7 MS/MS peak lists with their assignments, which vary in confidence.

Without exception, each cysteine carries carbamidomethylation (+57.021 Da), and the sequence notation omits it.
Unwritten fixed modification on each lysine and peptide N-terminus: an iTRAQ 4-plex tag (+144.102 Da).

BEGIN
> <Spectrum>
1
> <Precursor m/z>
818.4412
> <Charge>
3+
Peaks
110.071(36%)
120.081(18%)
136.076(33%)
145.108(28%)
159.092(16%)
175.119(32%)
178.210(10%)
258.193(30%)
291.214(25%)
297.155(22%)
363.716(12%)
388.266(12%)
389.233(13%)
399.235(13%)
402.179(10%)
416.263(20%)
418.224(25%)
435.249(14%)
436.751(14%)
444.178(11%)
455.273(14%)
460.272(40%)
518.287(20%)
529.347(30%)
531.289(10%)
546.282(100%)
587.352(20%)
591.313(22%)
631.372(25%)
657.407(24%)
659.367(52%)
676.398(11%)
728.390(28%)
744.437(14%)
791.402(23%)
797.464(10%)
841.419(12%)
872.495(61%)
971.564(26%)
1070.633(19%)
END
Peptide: ISALQSAGVVVSM[Oxidation]SPAQLGTTIY
Match probability: 0.75
Not ruled out: ISALQSAGVVVSMSP[Oxidation]AQLGTTIY (0.15)
The peaks do not settle the modification site.
Fragment matches (best match): immonium Y = 136.076; cleaved tag = 145.108; b(1) = 258.193; int PAQ = 297.155; a(3) = 388.266; b(3) = 416.263; b(4) = 529.347; b(5) = 657.407; b(6) = 744.437; b(7)-H2O = 797.464; b(8) = 872.495; b(9) = 971.564; b(10) = 1070.633

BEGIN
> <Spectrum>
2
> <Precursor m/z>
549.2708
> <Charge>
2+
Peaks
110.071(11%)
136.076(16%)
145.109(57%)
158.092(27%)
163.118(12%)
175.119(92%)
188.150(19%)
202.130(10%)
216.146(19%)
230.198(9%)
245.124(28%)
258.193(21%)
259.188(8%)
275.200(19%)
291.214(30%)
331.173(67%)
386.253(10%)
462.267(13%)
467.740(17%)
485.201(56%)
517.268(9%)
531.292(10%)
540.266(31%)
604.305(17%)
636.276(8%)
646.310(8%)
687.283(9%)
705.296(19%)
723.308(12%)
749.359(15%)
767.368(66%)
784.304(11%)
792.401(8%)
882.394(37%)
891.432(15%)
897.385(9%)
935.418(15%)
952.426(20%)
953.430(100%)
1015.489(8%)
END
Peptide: ADW[Dioxidation]SSLSR
Match probability: 0.90
Fragment matches: cleaved tag = 145.109; y(1)-NH3 = 158.092; y(1) = 175.119; a(1) = 188.150; b(1) = 216.146; y(2)-NH3 = 245.124; b(2) = 331.173; y(4) = 462.267; y(5)-H2O = 531.292; p-H2O++ = 540.266; b(4) = 636.276; b(5)-H2O = 705.296; b(5) = 723.308; y(6)-H2O = 749.359; y(6) = 767.368; y(7) = 882.394

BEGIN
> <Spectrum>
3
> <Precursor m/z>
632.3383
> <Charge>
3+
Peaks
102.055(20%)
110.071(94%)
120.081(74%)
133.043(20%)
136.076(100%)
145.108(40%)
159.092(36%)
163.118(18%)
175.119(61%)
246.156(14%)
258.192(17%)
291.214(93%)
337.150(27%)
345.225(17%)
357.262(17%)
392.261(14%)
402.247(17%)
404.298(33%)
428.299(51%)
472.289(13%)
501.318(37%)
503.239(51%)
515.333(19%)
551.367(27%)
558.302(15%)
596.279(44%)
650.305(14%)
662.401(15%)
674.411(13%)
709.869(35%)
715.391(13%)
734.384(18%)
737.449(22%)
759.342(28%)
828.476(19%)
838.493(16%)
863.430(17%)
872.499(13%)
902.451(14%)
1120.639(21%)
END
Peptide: GIQN[Deamidated]GFGTHTWFLK
Match probability: 0.85
Not ruled out: something else (0.15)
Fragment matches: immonium H = 110.071; immonium F = 120.081; cleaved tag = 145.108; immonium W = 159.092; y(1) = 291.214; y(2) = 404.298; y(3) = 551.367; b(4) = 558.302; y(4) = 737.449; y(5) = 838.493; b(8)-H2O = 902.451

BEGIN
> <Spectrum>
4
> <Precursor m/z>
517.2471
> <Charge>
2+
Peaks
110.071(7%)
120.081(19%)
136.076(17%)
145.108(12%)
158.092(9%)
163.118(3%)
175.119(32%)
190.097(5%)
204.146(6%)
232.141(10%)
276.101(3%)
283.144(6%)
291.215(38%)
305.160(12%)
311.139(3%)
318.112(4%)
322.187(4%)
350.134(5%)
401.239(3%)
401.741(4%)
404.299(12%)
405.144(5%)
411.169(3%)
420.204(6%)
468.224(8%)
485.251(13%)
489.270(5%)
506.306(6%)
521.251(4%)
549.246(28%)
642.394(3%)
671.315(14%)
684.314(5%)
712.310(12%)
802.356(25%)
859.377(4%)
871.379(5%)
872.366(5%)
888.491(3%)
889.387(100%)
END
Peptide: SMGEYFR
Match probability: 0.99
Fragment matches: immonium F = 120.081; immonium Y = 136.076; cleaved tag = 145.108; y(1)-NH3 = 158.092; y(1) = 175.119; a(1) = 204.146; b(1) = 232.141; int YF-CO = 283.144; y(2)-NH3 = 305.160; int YF = 311.139; int MGE = 318.112; y(2) = 322.187; int GEY = 350.134; b(3) = 420.204; y(3)-NH3 = 468.224; y(3) = 485.251; a(4) = 521.251; b(4) = 549.246; y(5) = 671.315; a(5) = 684.314; b(5) = 712.310; y(6) = 802.356; b(6) = 859.377

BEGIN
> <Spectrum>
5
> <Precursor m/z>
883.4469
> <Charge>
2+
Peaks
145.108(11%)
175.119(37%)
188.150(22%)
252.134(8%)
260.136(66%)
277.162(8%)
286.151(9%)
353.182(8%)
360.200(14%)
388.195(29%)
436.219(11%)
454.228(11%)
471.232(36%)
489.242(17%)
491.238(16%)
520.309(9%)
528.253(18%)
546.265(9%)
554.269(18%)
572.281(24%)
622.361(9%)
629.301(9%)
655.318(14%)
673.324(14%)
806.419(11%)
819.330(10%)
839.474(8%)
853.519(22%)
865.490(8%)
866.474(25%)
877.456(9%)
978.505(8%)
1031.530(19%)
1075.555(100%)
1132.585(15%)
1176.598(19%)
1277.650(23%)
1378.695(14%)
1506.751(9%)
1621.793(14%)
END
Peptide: DQTTTPTATTIGMQR
Match probability: 0.99
Fragment matches: cleaved tag = 145.108; y(1) = 175.119; b(1) = 260.136; y(2)-NH3 = 286.151; a(2) = 360.200; b(2) = 388.195; b(3)-H2O = 471.232; b(3) = 489.242; y(4) = 491.238; b(4)-H2O = 572.281; b(5)-H2O = 673.324; y(7) = 806.419; y(8) = 877.456; y(9) = 978.505; y(10) = 1075.555; y(11) = 1176.598; y(12) = 1277.650; y(13) = 1378.695; y(14) = 1506.751

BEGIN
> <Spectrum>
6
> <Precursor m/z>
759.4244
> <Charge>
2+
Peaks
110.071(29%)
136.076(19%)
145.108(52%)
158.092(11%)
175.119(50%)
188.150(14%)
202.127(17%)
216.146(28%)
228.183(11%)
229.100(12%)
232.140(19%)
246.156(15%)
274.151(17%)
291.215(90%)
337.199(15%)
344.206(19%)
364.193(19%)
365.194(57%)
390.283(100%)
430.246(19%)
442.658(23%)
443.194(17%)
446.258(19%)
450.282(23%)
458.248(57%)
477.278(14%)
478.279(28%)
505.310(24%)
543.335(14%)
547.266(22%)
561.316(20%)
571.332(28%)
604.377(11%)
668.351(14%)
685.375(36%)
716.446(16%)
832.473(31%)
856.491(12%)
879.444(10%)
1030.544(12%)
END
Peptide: AQNLNPMVDVK isolated at M+1
Match probability: 0.99
Fragment matches: cleaved tag = 145.108; a(1) = 188.150; b(1) = 216.146; int PM = 229.100; y(1) = 291.215; b(2) = 344.206; y(2) = 390.283; int PMVD = 443.194; b(3) = 458.248; y(3) = 505.310; a(4) = 543.335; b(4) = 571.332; y(4) = 604.377; b(5)-NH3 = 668.351; b(5) = 685.375; y(6) = 832.473

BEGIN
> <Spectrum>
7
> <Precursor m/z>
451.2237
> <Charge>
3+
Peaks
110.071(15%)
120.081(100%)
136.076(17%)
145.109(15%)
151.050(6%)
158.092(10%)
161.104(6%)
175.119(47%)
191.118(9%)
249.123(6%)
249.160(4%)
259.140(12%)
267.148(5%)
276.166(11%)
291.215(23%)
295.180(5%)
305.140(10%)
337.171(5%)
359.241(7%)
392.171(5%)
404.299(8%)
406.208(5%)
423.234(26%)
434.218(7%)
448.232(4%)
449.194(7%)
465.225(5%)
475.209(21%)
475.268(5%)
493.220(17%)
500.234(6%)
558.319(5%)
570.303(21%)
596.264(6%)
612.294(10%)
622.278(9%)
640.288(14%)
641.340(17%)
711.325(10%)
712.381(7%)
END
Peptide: CSTFAAFFTR
Match probability: 0.99
Fragment matches: immonium F = 120.081; cleaved tag = 145.109; y(1)-NH3 = 158.092; y(1) = 175.119; int TF = 249.123; y(2)-NH3 = 259.140; y(2) = 276.166; b(1) = 305.140; b(2) = 392.171; y(3)-NH3 = 406.208; y(3) = 423.234; a(3) = 465.225; b(3)-H2O = 475.209; b(3) = 493.220; y(4) = 570.303; a(4) = 612.294; b(4)-H2O = 622.278; b(4) = 640.288; y(5) = 641.340; b(5) = 711.325; y(6) = 712.381

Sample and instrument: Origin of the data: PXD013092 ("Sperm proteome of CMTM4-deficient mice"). The sample comes from Mus musculus. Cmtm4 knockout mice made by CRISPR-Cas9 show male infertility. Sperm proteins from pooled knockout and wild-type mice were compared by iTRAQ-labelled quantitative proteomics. Experimental condition: material: sperm; itraq mix: Cmtm4 knockout and wild type. Protease: trypsin. Which instrument? Q Exactive.